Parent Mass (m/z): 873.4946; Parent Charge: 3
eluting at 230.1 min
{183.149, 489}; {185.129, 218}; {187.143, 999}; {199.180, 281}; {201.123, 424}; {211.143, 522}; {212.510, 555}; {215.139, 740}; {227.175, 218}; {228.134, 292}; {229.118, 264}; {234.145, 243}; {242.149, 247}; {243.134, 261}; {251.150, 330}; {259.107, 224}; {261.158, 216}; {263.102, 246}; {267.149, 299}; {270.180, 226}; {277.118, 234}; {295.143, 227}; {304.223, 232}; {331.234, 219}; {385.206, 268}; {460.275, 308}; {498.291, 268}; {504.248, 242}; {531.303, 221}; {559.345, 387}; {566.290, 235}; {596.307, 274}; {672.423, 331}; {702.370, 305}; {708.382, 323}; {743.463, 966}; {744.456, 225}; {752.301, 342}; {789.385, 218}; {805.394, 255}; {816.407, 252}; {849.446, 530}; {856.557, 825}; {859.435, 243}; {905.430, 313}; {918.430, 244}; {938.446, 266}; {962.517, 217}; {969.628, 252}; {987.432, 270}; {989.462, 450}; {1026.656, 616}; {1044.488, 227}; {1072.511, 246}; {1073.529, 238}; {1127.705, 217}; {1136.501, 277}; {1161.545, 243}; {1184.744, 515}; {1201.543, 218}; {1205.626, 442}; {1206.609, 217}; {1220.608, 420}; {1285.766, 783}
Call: TLTSLNLESNFITGTGILALVEALK (confidence 99%)
Elemental formula: C118H200N28O38
Precursor mass error: +1.6 ppm
Cleavages seen: 14 of 24
Order not shown by the fragments: T1-L2, T3-N10, A23-K25
Fragment ions:
331.234: y3
460.275: y4
559.345: y5
672.423: y6
743.463: y7
856.557: y8
969.628: y9
1026.656: y10
1127.705: y11
1184.744: y12
1285.766: y13
215.139: b2
1073.529: b10
1220.608: b11
385.206: b4-H2O
498.291: b5-H2O
187.143: a2

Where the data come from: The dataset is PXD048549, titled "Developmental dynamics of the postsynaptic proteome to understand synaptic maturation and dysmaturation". Organisms in this study: Callithrix jacchus and Mus musculus. The sample: health: normal; time: adult; extract: postsynaptic density fraction. Proteolysis: trypsin. Tandem mass spectra were obtained on Q Exactive HF-X by means of HCD fragmentation.